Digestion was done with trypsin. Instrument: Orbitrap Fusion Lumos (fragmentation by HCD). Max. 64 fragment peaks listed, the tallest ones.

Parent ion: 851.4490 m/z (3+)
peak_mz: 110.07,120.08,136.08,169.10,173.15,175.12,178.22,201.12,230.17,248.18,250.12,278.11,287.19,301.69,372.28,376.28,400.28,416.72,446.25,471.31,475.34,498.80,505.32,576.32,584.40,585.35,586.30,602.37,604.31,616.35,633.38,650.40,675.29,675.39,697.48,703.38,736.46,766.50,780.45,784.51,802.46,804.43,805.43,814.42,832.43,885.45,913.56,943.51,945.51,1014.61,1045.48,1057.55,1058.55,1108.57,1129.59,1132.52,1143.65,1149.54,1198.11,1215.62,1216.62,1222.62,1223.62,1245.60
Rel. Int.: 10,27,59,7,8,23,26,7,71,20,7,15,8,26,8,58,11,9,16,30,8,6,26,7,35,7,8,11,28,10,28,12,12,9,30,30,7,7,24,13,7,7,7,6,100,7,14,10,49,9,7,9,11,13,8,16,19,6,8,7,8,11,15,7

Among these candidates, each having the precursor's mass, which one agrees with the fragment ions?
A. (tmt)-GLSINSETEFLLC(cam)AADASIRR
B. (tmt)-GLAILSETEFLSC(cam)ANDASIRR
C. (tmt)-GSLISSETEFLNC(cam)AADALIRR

(B)
Looking at matched b and y ions, we get 5 for A, 13 for B and 2 for C.

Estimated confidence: near certain, 99%
Fragment matches:
- immonium F, 120.08
- y1, 175.12
- cleaved tag, 230.17
- b1, 287.19
- y5(2+), 301.69
- a2, 372.28
- b2, 400.28
- b3, 471.31
- b4, 584.40
- y5-NH3, 585.35
- y5, 602.37
- b5, 697.48
- b6-H2O, 766.50
- b6, 784.51
- y7-NH3, 814.42
- y8-NH3, 885.45
- b7, 913.56
- b8, 1014.61
- y9-NH3, 1045.48
- y10-NH3, 1132.52
- b9, 1143.65
- y10, 1149.54
- y11-NH3, 1245.60